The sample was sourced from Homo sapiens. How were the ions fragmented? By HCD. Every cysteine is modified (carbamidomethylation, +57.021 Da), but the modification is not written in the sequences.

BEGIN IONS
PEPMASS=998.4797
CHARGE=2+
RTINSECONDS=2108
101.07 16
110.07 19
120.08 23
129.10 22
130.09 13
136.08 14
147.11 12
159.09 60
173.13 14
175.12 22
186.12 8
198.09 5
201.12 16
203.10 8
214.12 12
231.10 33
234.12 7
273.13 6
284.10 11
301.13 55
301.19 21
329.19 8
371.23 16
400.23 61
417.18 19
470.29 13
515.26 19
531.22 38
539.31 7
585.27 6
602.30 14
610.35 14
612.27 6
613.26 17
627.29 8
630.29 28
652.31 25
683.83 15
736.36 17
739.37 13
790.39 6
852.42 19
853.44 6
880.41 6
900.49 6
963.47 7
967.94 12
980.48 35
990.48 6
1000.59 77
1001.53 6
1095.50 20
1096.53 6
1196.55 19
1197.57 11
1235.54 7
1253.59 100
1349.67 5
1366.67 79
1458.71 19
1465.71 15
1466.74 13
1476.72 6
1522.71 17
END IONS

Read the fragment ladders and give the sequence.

The neutral mass calculated from the precursor m/z 998.4797 and charge 2+ is 1994.945 Da.

Start at 19.018 (water plus a proton) and follow the y series from the C-terminus:
y1 175.12: +156.10 = R
y3 329.19: +154.07 = a gap that may be G + P (this step gives no order)
y4 400.23: +71.04 = A
y5 515.26: +115.03 = D
y6 652.31: +137.05 = H
y8 852.42: +200.11 = a gap that may be L/I + S, or T + V (this step gives no order)
y9 980.48: +128.06 = Q
y10 1095.50: +115.02 = D
y11 1196.55: +101.05 = T
y12 1253.59: +57.04 = G
y13 1366.67: +113.08 = L/I
From the last y ion to the whole peptide (MH+): 629.28 = a gap, left open

We read the b series from the N-terminus, starting from a proton (1.007):
b2 231.10: +230.09 = a gap that may be E + T, or M + V (this step gives no order)
b3 417.18: +186.08 = W
b4 531.22: +114.04 = N
b5 630.29: +99.07 = V

Partial sequence: <gap 230.09>WNVLGTDQ<gap 200.11>HDA<gap 154.07>R. Leu and Ile weigh the same, so both are written L.

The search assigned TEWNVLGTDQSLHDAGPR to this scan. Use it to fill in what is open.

Gap 230.09 -> TE (230.090)
Gap 200.11 -> SL (200.116)
Gap 154.07 -> GP (154.074)
The peptide's calculated mass is 1994.945 Da.

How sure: 99%
Ion assignments: 1253.59 -> y12; 1366.67 -> y13; 400.23 -> y4; 159.09 -> Imm-W; 301.13 -> internal WN; 531.22 -> b4; 980.48 -> y9; 231.10 -> b2; 630.29 -> b5; 652.31 -> y6; 175.12 -> y1; 1095.50 -> y10; 852.42 -> y8; 110.07 -> Imm-H; 417.18 -> b3; 515.26 -> y5; 1196.55 -> y11; 613.26 -> b5-NH3; 201.12 -> internal SL; 101.07 -> Imm-Q; 371.23 -> internal VLGT; 683.83 -> y13²⁺; 1465.71 -> y14; 173.13 -> internal SL-CO; 214.12 -> internal NV; 186.12 -> internal NV-CO; 627.29 -> y12²⁺; 329.19 -> y3; 203.10 -> a2; 963.47 -> y9-NH3; 273.13 -> internal WN-CO; 790.39 -> y15²⁺; 612.27 -> b5-H2O; 1349.67 -> y13-NH3